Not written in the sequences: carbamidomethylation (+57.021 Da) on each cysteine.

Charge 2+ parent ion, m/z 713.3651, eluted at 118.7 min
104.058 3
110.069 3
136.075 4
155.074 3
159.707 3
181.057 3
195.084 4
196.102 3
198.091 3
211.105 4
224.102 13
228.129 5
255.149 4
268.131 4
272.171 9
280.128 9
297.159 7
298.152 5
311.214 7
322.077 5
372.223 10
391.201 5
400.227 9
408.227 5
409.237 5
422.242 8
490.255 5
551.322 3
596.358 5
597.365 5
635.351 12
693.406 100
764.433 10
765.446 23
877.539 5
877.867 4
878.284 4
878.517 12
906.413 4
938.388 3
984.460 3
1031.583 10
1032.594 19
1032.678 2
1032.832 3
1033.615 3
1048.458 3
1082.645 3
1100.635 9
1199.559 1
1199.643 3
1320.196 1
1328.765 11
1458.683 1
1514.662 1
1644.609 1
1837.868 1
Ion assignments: 272.171 (y2 +PR), 400.227 (y3 +Q), 596.358 (y5 +PV), 693.406 (y6 +P), 764.433 (y7 +A), 877.539 (y8 +L), 1031.583 (y10 +PG), 255.149 (y2-NH3), 1100.635 (y11-H3PO4), 211.105 (b2-NH3), 297.159 (b3-H3PO4), 635.351 (b7-H3PO4), 322.077 (internal S(ph)PG), 422.242 (internal PPVQ)
Suggested sequence: VQS(ph)PGLAPPVQPR
Estimated confidence: 99%
Calculated monoisotopic mass: 1424.7177 Da; Intensity explained: 48%; Backbone bonds with an ion: 7 of 12; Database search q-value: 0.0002; Residues whose order the peaks leave open: V1-S3, P4-G5, P9-V10, P12-R13

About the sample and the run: Conditions of this sample: organism: Hordeum vulgare; material: seed embryo; extract: phosphopeptide enrichment (HAMMOC). Digest: trypsin. Analysis was carried out on TripleTOF 5600.